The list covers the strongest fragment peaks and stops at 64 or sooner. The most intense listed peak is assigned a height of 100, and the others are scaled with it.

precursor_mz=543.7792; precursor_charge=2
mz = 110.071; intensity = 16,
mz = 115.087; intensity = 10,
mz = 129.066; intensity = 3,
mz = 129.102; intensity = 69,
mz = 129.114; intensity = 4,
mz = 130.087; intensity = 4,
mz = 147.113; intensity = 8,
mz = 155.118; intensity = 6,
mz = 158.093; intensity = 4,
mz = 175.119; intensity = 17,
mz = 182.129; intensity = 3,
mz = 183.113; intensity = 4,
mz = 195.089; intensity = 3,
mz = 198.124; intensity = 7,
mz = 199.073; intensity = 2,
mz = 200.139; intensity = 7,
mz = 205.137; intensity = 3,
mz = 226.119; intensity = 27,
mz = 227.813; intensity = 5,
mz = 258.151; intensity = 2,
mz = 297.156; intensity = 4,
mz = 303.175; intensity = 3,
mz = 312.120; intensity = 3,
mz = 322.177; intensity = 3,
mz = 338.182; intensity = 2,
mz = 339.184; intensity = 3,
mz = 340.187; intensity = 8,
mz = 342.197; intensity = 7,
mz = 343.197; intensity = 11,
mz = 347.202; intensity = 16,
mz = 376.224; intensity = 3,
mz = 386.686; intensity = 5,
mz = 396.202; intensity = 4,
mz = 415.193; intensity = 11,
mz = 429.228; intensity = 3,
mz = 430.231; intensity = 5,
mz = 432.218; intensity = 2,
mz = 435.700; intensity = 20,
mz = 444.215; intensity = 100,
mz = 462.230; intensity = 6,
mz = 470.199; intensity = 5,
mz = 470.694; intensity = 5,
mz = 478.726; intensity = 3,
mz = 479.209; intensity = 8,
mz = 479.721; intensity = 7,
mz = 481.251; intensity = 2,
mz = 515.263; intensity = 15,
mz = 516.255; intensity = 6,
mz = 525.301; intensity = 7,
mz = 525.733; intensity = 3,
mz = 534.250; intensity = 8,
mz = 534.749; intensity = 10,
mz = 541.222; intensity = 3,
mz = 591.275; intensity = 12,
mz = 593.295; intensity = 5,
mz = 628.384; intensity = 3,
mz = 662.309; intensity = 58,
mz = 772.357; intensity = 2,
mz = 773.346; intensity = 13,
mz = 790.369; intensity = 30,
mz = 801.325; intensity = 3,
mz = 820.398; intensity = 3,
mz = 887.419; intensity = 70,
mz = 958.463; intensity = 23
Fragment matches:
175.119	y1 +R
347.202	y3 +TA
462.230	y4 +D
591.275	y5 +E
662.309	y6 +A
790.369	y7 +Q
887.419	y8 +P
444.215	y8++
958.463	y9 +A
200.139	b2 +KA
158.093	y1-NH3
772.357	y7-H2O
773.346	y7-NH3
386.686	y7-H2O++
435.700	y8-NH3++
182.129	b2-H2O
183.113	b2-NH3
198.124	internal PQ-CO
226.119	internal PQ
297.156	internal APQ
541.222	internal PQAED
129.114	immonium R
Suggested sequence: KAPQAEDTAR
Confidence: almost certain, 99%
Alternatives: nothing close
Monoisotopic mass: 1085.5465 Da; Explained intensity: 60%; Backbone bonds with an ion: 8 of 9; Neutral mass: 1085.544 Da

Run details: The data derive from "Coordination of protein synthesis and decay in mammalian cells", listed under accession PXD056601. Source species: Mus musculus. The study asks how changes in global protein synthesis rates alter protein degradation and dilution rates in mammalian cells. It combines live-cell imaging and modelling with label-free proteomics of mouse fibroblasts (NIH/3T3) and mouse embryonic stem cells (CGR8) treated with cycloheximide or DMSO vehicle. The peptides come from proteins digested with trypsin. Fragmentation by HCD; spectra measured on Orbitrap Exploris 480.